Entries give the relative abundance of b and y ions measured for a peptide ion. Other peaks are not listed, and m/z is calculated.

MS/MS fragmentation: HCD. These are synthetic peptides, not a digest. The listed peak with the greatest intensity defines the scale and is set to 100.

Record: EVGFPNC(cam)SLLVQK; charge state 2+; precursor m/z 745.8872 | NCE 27
147.113 3 <y1>
229.118 9 <b2>
275.171 7 <y2>
286.140 18 <b3>
374.240 6 <y3>
433.208 6 <b4>
487.324 5 <y4>
529.787 67 <y9 2+>
600.408 2 <y5>
603.321 9 <y10 2+>
631.832 2 <y11 2+>
687.440 4 <y6>
847.471 6 <y7>
961.514 6 <y8>
1058.566 100 <y9>
1117.535 1 <b10>
1205.635 3 <y10>
1262.656 13 <y11>

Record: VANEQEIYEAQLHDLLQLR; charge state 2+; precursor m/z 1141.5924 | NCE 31
171.113 4 <b2>
175.119 25 <y1>
285.156 13 <b3>
288.203 16 <y2>
414.198 18 <b4>
416.262 12 <y3>
529.346 11 <y4>
542.257 12 <b5>
642.430 40 <y5>
671.299 28 <b6>
757.457 31 <y6>
784.384 11 <b7>
894.516 44 <y7>
934.997 8 <y15 2+>
1007.600 26 <y8>
1056.540 10 <y17 2+>
1135.658 24 <y9>
1206.695 51 <y10>
1335.738 44 <y11>
1498.801 100 <y12>
1611.885 36 <y13>

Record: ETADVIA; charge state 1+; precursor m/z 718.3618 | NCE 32
203.139 17 <y2>
231.098 15 <b2>
302.135 6 <b3>
417.162 100 <b4>
516.230 63 <b5>
629.314 4 <b6>

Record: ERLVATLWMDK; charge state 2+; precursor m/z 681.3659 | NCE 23
147.113 41 <y1>
262.140 39 <y2>
286.151 5 <b2>
393.180 29 <y3>
485.279 6 <b8 2+>
498.303 6 <b4>
569.341 4 <b5>
579.260 30 <y4>
616.845 100 <y10 2+>
670.388 14 <b6>
692.344 5 <y5>
783.472 44 <b7>
864.428 12 <y7>
969.552 35 <b8>
1076.581 10 <y9>
1100.592 40 <b9>
1215.619 36 <b10>

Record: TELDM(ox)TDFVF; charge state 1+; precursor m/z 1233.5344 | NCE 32
231.098 100 <b2>
344.182 37 <b3>
459.209 93 <b4>
606.244 24 <b5>
707.292 16 <b6>
822.319 60 <b7>
969.387 24 <b8>

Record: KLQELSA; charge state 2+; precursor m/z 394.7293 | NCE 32
177.087 100 <y2>
242.186 16 <b2>
250.147 3 <b4 2+>
350.205 5 <b6 2+>
370.245 21 <b3>
499.287 61 <b4>
612.372 24 <b5>
699.404 6 <b6>

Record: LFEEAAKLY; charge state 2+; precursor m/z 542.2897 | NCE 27
182.081 27 <y1>
261.160 58 <b2>
295.165 10 <y2>
390.202 12 <b3>
395.211 2 <b7 2+>
412.213 3 <y7 2+>
423.260 12 <y3>
451.753 2 <b8 2+>
485.748 12 <y8 2+>
494.297 14 <y4>
519.245 6 <b4>
565.334 20 <y5>
590.282 4 <b5>
661.319 8 <b6>
694.377 32 <y6>
789.414 14 <b7>
823.420 100 <y7>
902.498 19 <b8>
970.488 21 <y8>

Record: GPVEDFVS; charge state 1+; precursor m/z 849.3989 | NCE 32
155.081 100 <b2>
254.150 75 <b3>
383.193 55 <b4>
498.219 73 <b5>
645.288 43 <b6>
744.356 22 <b7>

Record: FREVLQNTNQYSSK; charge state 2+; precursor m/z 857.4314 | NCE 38
147.113 61 <y1>
234.145 96 <y2>
304.177 24 <b2>
321.177 100 <y3>
433.219 25 <b3>
484.240 56 <y4>
494.764 14 <b8 2+>
532.288 44 <b4>
551.786 16 <b9 2+>
612.299 8 <y5>
615.815 23 <b10 2+>
645.372 71 <b5>
726.342 10 <y6>
773.430 96 <b6>
827.389 10 <y7>
887.473 61 <b7>
941.432 8 <y8>
988.521 28 <b8>
1069.491 7 <y9>
1102.564 76 <b9>
1230.623 49 <b10>
1393.686 10 <b11>
1480.718 10 <b12>

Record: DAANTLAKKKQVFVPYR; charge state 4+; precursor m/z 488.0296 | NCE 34
175.119 17 <y1>
187.071 36 <b2>
218.121 19 <y3 2+>
258.108 3 <b3>
338.182 7 <y2>
435.235 100 <y3>
473.199 1 <b5>
492.973 3 <y12 3+>
518.801 4 <y8 2+>
526.656 10 <y13 3+>
534.303 21 <y4>
564.670 17 <y14 3+>
582.848 8 <y9 2+>
588.349 54 <y15 3+>
612.028 7 <y16 3+>
646.896 9 <y10 2+>
681.372 26 <y5>
682.414 25 <y11 2+>
708.404 2 <b13 2+>
738.956 13 <y12 2+>
780.440 10 <y6>
789.480 11 <y13 2+>
846.501 2 <y14 2+>
908.499 6 <y7>
1036.594 3 <y8>
1164.689 1 <y9>

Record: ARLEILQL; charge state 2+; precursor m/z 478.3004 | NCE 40
132.102 20 <y1>
228.146 5 <b2>
235.640 3 <b4 2+>
260.160 2 <y2>
341.230 3 <b3>
470.272 100 <b4>
583.356 73 <b5>
696.440 32 <b6>
824.499 9 <b7>

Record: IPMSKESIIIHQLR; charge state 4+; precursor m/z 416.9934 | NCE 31
175.119 34 <y1>
211.144 5 <b2>
277.164 29 <y4 2+>
288.203 15 <y2>
333.706 14 <y5 2+>
387.197 3 <b7 2+>
390.248 9 <y6 2+>
416.262 45 <y3>
441.930 9 <y11 3+>
443.739 4 <b8 2+>
485.610 9 <y12 3+>
490.306 4 <y8 2+>
517.961 19 <y13 3+>
553.320 100 <y4>
554.827 13 <y9 2+>
618.875 11 <y10 2+>
662.391 26 <y11 2+>
666.405 71 <y5>
727.911 5 <y12 2+>
773.386 15 <b7>
779.489 45 <y6>
886.470 13 <b8>
892.573 5 <y7>
979.605 27 <y8>
1108.647 15 <y9>

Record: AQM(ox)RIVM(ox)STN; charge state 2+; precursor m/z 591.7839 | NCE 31
133.061 91 <y1>
200.103 31 <b2>
234.108 47 <y2>
358.200 18 <b6 2+>
431.717 68 <b7 2+>
468.176 17 <y4>
475.233 15 <b8 2+>
503.239 26 <b4>
525.757 14 <b9 2+>
616.324 38 <b5>
715.392 100 <b6>
862.427 95 <b7>
949.459 29 <b8>
983.465 20 <y8>
1050.507 26 <b9>

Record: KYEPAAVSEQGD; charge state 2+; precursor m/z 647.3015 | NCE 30
134.045 30 <y1>
191.066 29 <y2>
319.125 39 <y3>
421.208 43 <b3>
535.199 25 <y5>
580.783 14 <b11 2+>
589.298 17 <b5>
634.268 12 <y6>
660.335 36 <b6>
759.404 100 <b7>
846.436 27 <b8>
873.395 22 <y9>
975.478 32 <b9>
1103.537 17 <b10>